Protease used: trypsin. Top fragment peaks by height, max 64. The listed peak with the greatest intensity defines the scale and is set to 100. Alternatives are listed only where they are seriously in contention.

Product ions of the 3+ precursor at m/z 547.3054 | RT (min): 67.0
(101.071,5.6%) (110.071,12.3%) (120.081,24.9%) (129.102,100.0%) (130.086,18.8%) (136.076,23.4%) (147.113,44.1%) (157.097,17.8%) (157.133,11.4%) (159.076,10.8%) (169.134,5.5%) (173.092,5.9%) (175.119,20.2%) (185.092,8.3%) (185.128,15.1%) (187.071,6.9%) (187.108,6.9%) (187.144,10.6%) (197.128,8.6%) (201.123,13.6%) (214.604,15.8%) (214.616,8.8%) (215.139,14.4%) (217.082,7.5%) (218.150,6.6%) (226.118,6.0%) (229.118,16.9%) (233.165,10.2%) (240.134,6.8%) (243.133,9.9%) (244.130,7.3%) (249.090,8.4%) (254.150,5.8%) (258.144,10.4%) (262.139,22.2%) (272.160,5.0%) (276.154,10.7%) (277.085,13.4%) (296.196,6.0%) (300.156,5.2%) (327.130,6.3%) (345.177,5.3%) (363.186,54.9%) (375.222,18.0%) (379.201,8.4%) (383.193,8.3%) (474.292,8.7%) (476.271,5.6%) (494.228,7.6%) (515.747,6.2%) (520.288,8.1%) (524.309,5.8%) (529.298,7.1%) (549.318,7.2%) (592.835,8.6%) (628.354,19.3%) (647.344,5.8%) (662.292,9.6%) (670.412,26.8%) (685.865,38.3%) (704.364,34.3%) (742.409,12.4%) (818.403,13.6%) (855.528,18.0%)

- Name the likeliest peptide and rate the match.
  GVIDASNQGKPVVLDK, 0.99

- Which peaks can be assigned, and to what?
  imm. Q 101.071
a2 129.102
y1-17 130.086
y1 147.113
b2 157.097
int AS 159.076
int PV-28 169.134
int DA 187.071
int PV 197.128
int ID-28 201.123
int ID 229.118
y2-18 244.130
y2 262.139
int PVV 296.196
int IDA 300.156
y3 375.222
y4 474.292
int PVVLD 524.309
y10^2 549.318
y11^2 592.835
y12^2 628.354
y6 670.412
y13^2 685.865
y14^2 742.409
y8 855.528